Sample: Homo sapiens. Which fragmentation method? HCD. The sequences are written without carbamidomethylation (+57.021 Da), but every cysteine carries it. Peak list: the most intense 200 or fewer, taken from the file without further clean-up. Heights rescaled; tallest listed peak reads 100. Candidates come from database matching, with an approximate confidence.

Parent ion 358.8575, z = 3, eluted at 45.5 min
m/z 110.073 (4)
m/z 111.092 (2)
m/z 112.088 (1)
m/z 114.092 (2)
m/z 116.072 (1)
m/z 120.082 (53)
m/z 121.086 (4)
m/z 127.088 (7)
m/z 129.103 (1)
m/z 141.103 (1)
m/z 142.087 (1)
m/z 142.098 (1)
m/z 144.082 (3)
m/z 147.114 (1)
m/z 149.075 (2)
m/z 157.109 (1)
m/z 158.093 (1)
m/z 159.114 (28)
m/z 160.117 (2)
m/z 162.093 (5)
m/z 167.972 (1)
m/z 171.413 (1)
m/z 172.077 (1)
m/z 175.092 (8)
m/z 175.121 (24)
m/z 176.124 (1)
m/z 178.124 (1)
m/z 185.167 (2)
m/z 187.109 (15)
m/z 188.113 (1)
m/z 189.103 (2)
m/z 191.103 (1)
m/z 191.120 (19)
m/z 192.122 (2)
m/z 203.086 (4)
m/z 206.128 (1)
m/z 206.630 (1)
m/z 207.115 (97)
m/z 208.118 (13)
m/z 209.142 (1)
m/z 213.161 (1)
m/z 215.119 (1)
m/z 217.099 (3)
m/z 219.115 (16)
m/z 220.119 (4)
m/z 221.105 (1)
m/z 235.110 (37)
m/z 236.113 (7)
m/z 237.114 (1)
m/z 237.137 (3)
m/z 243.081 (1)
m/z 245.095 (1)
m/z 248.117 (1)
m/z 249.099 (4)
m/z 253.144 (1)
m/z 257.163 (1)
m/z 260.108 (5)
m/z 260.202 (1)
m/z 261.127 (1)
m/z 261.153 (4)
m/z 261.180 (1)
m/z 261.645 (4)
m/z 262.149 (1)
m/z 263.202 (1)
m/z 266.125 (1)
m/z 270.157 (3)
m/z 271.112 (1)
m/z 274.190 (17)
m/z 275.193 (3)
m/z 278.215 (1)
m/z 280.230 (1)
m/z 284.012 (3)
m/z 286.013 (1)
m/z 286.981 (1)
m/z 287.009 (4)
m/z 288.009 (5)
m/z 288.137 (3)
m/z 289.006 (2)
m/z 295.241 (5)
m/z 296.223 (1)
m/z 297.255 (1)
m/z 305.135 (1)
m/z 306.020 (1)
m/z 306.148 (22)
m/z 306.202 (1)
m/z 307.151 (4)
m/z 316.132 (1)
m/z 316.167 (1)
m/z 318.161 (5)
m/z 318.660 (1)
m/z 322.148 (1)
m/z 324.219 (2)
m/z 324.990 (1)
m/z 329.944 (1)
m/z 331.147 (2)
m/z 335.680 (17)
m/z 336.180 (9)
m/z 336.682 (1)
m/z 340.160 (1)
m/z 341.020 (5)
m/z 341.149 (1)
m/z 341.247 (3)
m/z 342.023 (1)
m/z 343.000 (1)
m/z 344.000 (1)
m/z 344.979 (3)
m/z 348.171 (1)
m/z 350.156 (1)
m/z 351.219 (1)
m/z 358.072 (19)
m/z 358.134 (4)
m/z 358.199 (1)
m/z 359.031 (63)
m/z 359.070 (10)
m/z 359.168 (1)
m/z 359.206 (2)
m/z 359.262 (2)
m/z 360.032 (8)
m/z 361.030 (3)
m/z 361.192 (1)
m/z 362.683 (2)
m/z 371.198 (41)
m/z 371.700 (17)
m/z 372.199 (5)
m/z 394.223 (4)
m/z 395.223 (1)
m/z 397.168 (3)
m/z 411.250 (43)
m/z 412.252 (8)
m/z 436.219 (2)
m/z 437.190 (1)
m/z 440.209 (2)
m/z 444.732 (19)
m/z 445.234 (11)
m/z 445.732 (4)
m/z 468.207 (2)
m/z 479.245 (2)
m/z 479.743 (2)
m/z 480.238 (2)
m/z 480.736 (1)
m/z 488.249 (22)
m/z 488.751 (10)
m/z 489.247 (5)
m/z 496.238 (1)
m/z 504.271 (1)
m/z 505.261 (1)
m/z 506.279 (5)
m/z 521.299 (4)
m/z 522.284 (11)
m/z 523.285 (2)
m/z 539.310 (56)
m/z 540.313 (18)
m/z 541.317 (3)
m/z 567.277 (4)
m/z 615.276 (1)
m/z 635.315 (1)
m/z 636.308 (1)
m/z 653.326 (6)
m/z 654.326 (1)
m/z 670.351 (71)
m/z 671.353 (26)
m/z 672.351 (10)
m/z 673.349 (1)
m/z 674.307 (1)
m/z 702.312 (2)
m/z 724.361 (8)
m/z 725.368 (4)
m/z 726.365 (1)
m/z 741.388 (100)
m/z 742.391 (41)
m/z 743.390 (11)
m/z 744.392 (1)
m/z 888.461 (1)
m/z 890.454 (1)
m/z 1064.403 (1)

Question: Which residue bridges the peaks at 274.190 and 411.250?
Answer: The residue mass of histidine (H) is 137.059, which matches the gap of 137.060.

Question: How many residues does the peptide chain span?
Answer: Number of residues: 9.

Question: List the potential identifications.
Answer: VSFAMQHVR
How sure: near certain, 99%

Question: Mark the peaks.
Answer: 175.12 is y1, 274.19 is y2, 411.25 is y3, 206.13 is y3(2+), 539.31 is y4, 270.16 is y4(2+), 670.35 is y5, 335.68 is y5(2+), 741.39 is y6, 371.20 is y6(2+), 888.46 is y7, 444.73 is y7(2+), 488.25 is y8(2+), 187.11 is b2, 157.11 is y1-H2O, 158.09 is y1-NH3, 257.16 is y2-NH3, 394.22 is y3-NH3, 521.30 is y4-H2O, 522.28 is y4-NH3, 261.65 is y4-NH3(2+), 653.33 is y5-NH3, 724.36 is y6-NH3, 362.68 is y6-NH3(2+), 436.22 is y7-NH3(2+), 479.25 is y8-H2O(2+), 316.17 is b3-H2O, 159.11 is a2, 175.09 is internal-AM-CO, 191.12 is internal-FA-CO, 203.09 is internal-AM, 207.12 is internal-SF-CO, 209.14 is internal-HV-CO, 217.10 is internal-SF-H2O, 219.12 is internal-FA, 235.11 is internal-SF, 237.14 is internal-HV, 260.11 is internal-MQ, 266.13 is internal-QH, 288.14 is internal-SFA-H2O, 306.15 is internal-SFA, 331.15 is internal-AMQ, 350.16 is internal-FAM, 397.17 is internal-MQH, 437.19 is internal-SFAM, 468.21 is internal-AMQH, 496.24 is internal-MQHV, 110.07 is immonium H, 112.09 is immonium R-NH3, 120.08 is immonium F, 121.09 is immonium F+i, 160.12 is a2+i, 176.12 is y1+i, 188.11 is b2+i, 192.12 is internal-FA-CO+i, 206.63 is y3(2+)+i, 208.12 is internal-SF-CO+i, 220.12 is internal-FA+i, 236.11 is internal-SF+i, 237.11 is internal-SF+2i, 262.15 is y4-NH3(2+)+i, 275.19 is y2+i, 307.15 is internal-SFA+i, 336.18 is y5(2+)+i, 336.68 is y5(2+)+2i, 371.70 is y6(2+)+i, 372.20 is y6(2+)+2i, 395.22 is y3-NH3+i, 412.25 is y3+i, 445.23 is y7(2+)+i, 445.73 is y7(2+)+2i, 479.74 is y8-H2O(2+)+i, 488.75 is y8(2+)+i, 523.29 is y4-NH3+i, 540.31 is y4+i, 541.32 is y4+2i, 654.33 is y5-NH3+i, 671.35 is y5+i, 672.35 is y5+2i, 673.35 is y5+3i, 725.37 is y6-NH3+i, 726.37 is y6-NH3+2i, 742.39 is y6+i, 743.39 is y6+2i, 744.39 is y6+3i

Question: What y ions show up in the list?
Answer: y1, y2, y3, y4, y5, y6, y7 and y8.

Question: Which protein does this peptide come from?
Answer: DnaJ homolog subfamily C member 10 (DNAJC10, Q8IXB1), residues 226 to 234.

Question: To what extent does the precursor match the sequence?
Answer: Taking 358.8553 as the calculated m/z, the error equals +6.2 ppm.

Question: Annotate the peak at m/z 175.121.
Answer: m/z 175.121 is due to y1, that is, the last residue (R), charge 1+.